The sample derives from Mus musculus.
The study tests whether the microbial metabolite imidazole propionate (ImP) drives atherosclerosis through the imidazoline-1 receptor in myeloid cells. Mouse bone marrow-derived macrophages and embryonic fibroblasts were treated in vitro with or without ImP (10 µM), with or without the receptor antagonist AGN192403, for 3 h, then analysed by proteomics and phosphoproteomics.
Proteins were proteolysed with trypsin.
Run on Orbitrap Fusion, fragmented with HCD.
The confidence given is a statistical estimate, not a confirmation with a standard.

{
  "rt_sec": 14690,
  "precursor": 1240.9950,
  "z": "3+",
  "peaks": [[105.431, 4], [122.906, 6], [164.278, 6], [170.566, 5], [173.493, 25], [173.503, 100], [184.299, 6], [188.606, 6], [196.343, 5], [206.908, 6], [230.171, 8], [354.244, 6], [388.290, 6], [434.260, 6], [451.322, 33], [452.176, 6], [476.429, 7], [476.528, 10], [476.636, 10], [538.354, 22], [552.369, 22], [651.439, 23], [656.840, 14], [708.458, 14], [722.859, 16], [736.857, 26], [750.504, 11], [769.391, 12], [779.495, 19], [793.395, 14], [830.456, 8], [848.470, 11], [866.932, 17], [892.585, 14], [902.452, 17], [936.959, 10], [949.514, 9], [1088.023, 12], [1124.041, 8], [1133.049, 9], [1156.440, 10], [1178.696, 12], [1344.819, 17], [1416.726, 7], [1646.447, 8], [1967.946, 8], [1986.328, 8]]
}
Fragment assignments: 451.322 y1, 538.354 y2, 708.458 y4, 779.495 y5, 892.585 y6, 1344.819 y10, 434.260 b1, 848.470 b5, 949.514 b6, 656.840 b9^2, 736.857 b10^2, 793.395 b11^2, 866.932 b12^2, 902.452 b13^2, 830.456 b5-H2O, 936.959 b14-H2O^2, 1088.023 b17-H2O^2, 1124.041 b18-NH3^2
Best match: [+304.2071]-EVESVTPEHC[+57.0215]IFASNTSALPINQIAAVSK[+304.2071]
Estimated probability: 99%
Modifications: a TMTpro tag on the N-terminus, carbamidomethylation on C10 and a TMTpro tag on K29
Precursor mass error: -1.6 ppm
Intensity explained: 43%
Residues whose order the peaks leave open: V2-V5, P7-H9, S14-L19, P20-Q23, A26-V27